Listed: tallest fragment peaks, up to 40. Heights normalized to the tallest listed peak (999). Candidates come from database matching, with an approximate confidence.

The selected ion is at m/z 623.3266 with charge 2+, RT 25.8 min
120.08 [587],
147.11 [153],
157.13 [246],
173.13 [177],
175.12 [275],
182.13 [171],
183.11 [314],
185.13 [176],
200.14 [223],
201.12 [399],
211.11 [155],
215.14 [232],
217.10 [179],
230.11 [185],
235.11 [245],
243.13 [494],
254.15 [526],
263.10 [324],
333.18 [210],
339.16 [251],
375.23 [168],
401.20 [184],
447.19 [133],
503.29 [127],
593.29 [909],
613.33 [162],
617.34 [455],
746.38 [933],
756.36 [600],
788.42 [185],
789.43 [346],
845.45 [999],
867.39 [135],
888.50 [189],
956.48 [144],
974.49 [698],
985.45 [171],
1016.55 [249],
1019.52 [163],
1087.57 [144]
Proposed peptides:
  ASLEVENQSLR, near certain
Mods: none
Molecular formula: C51H88N16O20
Error: +2.1 ppm
Matched intensity: 37%
Cleavages seen: 8 of 10
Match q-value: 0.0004
Protein match: Elongation factor 1-delta (EEF1D, P29692)
Position in protein: 85-95
Precursor neutral mass: 1244.639 Da
Cleavage: one end was not made by the enzyme
Order taken from the database: A1-S2, S9-L10
Peak labels:
845.45 y7
746.38 y6
974.49 y8
254.15 b3-H2O
617.34 y5
175.12 y1
401.20 b4
375.23 y3
1087.57 y9
956.48 y8-H2O
503.29 y4

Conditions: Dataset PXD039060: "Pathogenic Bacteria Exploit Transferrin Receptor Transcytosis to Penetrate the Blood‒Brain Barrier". Organism: Homo sapiens. Sample details: strain: HBMEC (human brain microvascular endothelial cells). Cleaved with trypsin. Spectra were acquired by HCD fragmentation; the instrument was Q Exactive HF.